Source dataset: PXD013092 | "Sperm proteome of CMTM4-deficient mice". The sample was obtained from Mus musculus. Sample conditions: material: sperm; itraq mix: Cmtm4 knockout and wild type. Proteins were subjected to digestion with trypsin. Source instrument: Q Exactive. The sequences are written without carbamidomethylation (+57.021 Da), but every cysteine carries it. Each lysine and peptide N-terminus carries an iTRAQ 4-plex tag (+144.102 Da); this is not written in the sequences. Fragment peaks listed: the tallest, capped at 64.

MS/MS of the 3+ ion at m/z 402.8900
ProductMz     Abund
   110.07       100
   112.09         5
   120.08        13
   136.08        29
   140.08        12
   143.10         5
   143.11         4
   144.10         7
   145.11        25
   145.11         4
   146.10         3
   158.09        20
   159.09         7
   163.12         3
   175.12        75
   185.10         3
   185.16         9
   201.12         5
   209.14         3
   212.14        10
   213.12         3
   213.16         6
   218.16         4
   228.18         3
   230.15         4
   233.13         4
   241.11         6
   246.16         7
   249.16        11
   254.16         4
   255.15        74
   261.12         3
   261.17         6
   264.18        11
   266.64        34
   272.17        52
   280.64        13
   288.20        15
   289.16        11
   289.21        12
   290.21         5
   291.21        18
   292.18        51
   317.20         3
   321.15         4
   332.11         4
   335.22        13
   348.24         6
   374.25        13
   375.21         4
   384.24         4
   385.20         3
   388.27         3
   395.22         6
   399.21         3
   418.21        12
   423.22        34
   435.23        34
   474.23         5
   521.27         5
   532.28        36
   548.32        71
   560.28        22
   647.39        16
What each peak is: y1+ at 175.12; y2+ at 272.17; y3+ at 435.23; y4+ at 548.32; y5+ at 647.39; b1+ at 292.18; b2+ at 423.22; b3+ at 560.28; b3++ at 280.64; y1-NH3+ at 158.09; y2-H2O+ at 254.16; y2-NH3+ at 255.15; y3-NH3+ at 418.21; a1+ at 264.18; a2+ at 395.22; a3+ at 532.28; internal-VL-CO at 185.16; internal-VL at 213.16; internal-YP-CO at 233.13; internal-YP at 261.12; imm H at 110.07; imm R-NH3 at 112.09; imm F at 120.08; imm Y at 136.08; intact tag at 145.11
Candidates, best first:
1. FMHVLYPR [secure, 99%]
Modifications: only the fixed ones
Theoretical neutral mass: 1205.6501 Da
Error: -1.6 ppm
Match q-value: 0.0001
Protein: Protein YIPF6 (Yipf6, Q8BR70)
Residues: 73-80
Species: Mus musculus
Neutral mass: 1205.648 Da
Stretches of unproven order: none